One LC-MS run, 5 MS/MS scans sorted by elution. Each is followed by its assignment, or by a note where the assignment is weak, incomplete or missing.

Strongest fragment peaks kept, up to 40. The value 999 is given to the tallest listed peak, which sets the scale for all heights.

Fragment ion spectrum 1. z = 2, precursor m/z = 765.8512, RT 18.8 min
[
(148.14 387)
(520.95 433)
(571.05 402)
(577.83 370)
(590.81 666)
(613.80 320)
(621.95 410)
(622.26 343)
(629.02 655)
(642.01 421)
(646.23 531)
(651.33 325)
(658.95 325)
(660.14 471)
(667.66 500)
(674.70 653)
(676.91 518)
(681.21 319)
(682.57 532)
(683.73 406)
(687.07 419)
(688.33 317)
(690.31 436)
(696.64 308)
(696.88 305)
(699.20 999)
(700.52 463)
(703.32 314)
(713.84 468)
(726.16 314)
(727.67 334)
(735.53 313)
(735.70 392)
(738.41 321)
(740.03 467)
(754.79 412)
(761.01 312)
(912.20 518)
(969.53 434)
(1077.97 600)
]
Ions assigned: none made
First choice: unknown

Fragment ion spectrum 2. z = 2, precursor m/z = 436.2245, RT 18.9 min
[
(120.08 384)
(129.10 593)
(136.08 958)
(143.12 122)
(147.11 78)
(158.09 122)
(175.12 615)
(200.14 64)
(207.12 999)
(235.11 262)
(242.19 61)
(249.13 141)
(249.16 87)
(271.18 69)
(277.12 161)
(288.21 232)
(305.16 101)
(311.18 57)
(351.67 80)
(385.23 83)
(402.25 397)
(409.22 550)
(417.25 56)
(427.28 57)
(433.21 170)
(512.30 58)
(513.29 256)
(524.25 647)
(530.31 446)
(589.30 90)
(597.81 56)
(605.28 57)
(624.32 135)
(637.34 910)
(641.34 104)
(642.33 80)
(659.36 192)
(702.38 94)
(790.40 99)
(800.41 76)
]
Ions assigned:
mz,ion
175.12,y1
409.22,y3
524.25,y4
637.34,y5
800.41,y6
235.11,b2
158.09,y1-NH3
305.16,y2-NH3
207.12,a2
120.08,immonium F
136.08,immonium Y
First choice: AYIDSFR
Assignment confidence: fairly confident, 85%
Other candidates: something unlisted [doubtful, 15%]
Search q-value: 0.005; Protein: Aspartate--tRNA ligase, cytoplasmic (DARS1, P14868)
Probable co-eluting peptide: IKFEMEQNLR [z=3] - b2 242.19, y2 288.21, y3 402.25, y4 530.31, y5 659.36, y6 790.40

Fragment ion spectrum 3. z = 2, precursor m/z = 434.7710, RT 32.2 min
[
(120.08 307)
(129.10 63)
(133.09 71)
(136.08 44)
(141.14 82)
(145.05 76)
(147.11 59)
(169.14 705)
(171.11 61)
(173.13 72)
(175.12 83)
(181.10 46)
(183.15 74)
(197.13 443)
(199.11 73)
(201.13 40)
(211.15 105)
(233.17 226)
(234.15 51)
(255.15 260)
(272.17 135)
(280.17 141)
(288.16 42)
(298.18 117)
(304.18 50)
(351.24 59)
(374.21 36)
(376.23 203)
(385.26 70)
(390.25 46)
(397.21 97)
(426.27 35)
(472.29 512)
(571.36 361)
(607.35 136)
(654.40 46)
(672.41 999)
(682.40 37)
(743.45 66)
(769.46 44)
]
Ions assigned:
mz,ion
175.12,y1
272.17,y2
472.29,y4
571.36,y5
201.13,b2
298.18,b3
255.15,y2-NH3
280.17,b3-H2O
173.13,a2
First choice: LSPVISPR
Assignment confidence: leaning, 80%
Other candidates: something unlisted [doubtful, 20%]

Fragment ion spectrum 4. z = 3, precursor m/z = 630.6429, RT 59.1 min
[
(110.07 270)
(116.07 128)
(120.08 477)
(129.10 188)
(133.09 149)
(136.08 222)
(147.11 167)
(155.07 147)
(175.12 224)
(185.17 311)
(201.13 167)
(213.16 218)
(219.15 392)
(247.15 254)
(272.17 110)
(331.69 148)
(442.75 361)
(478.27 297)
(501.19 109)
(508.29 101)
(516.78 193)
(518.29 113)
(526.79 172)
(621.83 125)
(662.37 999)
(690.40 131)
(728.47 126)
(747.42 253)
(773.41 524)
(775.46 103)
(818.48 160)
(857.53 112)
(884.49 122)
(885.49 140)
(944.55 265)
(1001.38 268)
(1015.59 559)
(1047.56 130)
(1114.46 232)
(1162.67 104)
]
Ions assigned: none made
First choice: none found

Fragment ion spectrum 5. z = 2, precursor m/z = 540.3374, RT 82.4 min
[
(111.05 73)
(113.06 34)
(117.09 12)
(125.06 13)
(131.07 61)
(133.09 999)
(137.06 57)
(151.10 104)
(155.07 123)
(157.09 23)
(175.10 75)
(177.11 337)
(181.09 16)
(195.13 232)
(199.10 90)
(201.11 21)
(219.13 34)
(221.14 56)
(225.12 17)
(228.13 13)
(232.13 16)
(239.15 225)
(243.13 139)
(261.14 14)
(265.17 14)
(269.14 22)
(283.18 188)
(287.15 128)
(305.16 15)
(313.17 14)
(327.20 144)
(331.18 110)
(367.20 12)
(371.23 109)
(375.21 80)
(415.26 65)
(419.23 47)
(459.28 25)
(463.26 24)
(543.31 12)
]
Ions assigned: none made
First choice: not identified

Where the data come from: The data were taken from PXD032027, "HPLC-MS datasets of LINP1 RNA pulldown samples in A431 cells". The sample analysed here came from Homo sapiens. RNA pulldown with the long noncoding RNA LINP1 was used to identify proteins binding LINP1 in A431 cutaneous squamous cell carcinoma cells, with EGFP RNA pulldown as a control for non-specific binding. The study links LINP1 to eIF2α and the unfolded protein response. Recorded for this sample: strain: A431; extract: RNA pulldown, in-gel tryptic digest. Cleavage enzyme: trypsin. MS instrument: Orbitrap Fusion | fragmentation: HCD.